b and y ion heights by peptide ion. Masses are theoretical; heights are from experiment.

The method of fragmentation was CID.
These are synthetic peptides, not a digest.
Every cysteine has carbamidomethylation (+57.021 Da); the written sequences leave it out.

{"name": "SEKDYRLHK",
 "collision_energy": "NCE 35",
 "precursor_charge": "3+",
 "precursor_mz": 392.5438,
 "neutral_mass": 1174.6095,
 "x": [147.113,173.092,199.132,217.082,230.606,277.182,284.172,345.177,358.714,397.256,416.227,446.730,460.204,480.275,515.259,544.796,553.357,623.267,716.420,831.447,892.452],
 "abundance": [0.02,0.01,0.01,0.02,0.01,0.01,0.01,0.04,1.00,0.01,0.01,0.01,0.78,0.05,0.13,0.01,0.01,0.01,0.01,0.01,0.01],
 "annotation": ["y1","b3^2","y3^2","b2","b4^2","y4^2","y2","b3","y5^2","y3","y6^2","b7^2","b4","y7^2","b8^2","y8^2","y4","b5","y5","y6","b7"]}

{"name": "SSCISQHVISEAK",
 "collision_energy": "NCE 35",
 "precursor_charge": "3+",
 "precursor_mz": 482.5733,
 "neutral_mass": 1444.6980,
 "x": [147.113,174.100,175.071,218.150,274.158,323.692,335.102,347.193,392.222,400.671,434.225,448.186,450.206,456.251,499.767,506.748,535.218,547.309,550.264,556.309,614.785,636.324,646.377,650.304,663.277,679.840,783.436,800.336,899.404,911.495,998.527,1012.488,1099.520],
 "abundance": [0.02,0.01,0.05,0.08,0.01,0.01,0.07,0.01,0.06,0.02,0.04,0.11,0.04,0.03,0.74,0.02,0.01,0.07,0.01,0.26,0.04,1.00,0.03,0.01,0.01,0.06,0.02,0.01,0.01,0.01,0.01,0.01,0.01],
 "annotation": ["y1","y3^2","b2","y2","y5^2","y6^2","b3","y3","y7^2","b7^2","y4","b4","b8^2","y8^2","y9^2","b9^2","b5","y5","b10^2","y10^2","b11^2","y11^2","y6","b12^2","b6","y12^2","y7","b7","b8","y8","y9","b9","b10"]}

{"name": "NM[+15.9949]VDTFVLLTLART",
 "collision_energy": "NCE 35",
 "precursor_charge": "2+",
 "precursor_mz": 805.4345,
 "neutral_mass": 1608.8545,
 "x": [262.086,276.167,347.204,361.154,394.255,443.790,460.288,476.181,517.324,561.336,567.848,577.229,625.361,674.420,724.297,745.905,787.504,823.365,886.572,936.450,1033.641,1049.534,1134.688,1150.581,1249.715,1263.665,1334.702,1348.783,1490.804],
 "abundance": [0.05,0.03,0.05,0.03,0.01,0.01,0.12,0.03,0.01,0.28,0.01,0.02,0.01,0.17,0.05,1.00,0.23,0.07,0.11,0.08,0.09,0.14,0.07,0.07,0.12,0.02,0.04,0.11,0.01],
 "annotation": ["b2","y2","y3","b3","y7^2","y8^2","y4","b4","y9^2","y5","y10^2","b5","y11^2","y6","b6","b13^2","y7","b7","y8","b8","y9","b9","y10","b10","y11","b11","b12","y12","b13"]}

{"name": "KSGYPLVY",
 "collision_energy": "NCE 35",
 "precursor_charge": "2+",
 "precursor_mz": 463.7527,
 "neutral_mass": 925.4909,
 "x": [182.081,216.134,267.140,273.156,281.150,323.682,373.216,394.234,436.219,491.286,533.272,646.356,654.350,711.371,745.424,798.403],
 "abundance": [0.46,0.01,0.01,0.01,0.08,0.01,0.15,0.01,0.10,0.09,0.01,0.18,0.01,0.01,1.00,0.01],
 "annotation": ["y1","b2","b5^2","b3","y2","b6^2","b7^2","y3","b4","y4","b5","b6","y5","y6","b7","y7"]}

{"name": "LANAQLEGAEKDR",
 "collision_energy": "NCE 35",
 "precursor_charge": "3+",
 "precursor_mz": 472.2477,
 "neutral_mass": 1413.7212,
 "x": [175.119,185.128,274.145,290.146,299.171,309.664,338.175,370.208,402.696,418.241,459.238,498.267,523.267,547.283,558.786,563.299,611.351,615.807,620.812,651.326,675.342,740.394,797.415,804.385,868.452,917.469,997.495],
 "abundance": [0.01,0.06,0.01,0.01,0.02,0.01,0.02,0.01,0.01,0.01,0.04,0.01,0.07,0.01,0.12,0.01,0.01,1.00,0.04,0.22,0.01,0.01,0.01,0.01,0.01,0.01,0.01],
 "annotation": ["y1","b2","y4^2","y2","b3","y5^2","y6^2","b4","y7^2","y3","y8^2","b5","y9^2","y4","y10^2","b11^2","b6","y11^2","b12^2","y12^2","y6","b7","b8","y7","b9","y8","b10"]}

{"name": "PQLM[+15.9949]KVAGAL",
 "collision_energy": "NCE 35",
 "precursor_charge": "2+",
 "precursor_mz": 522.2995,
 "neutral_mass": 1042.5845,
 "x": [203.139,226.119,260.160,307.670,331.198,339.203,353.202,357.204,392.723,409.744,421.234,430.266,456.752,473.773,486.238,558.361,614.333,705.396,713.401,784.439,818.480,841.460,912.497,946.539],
 "abundance": [0.12,0.59,0.12,0.01,0.13,0.22,0.01,0.03,0.10,0.03,0.18,0.06,0.88,0.07,0.34,0.15,0.14,0.28,0.20,0.32,1.00,0.11,0.13,0.06],
 "annotation": ["y2","b2","y3","b5^2","y4","b3","y7^2","b6^2","b7^2","y8^2","b8^2","y5","b9^2","y9^2","b4","y6","b5","y7","b6","b7","y8","b8","b9","y9"]}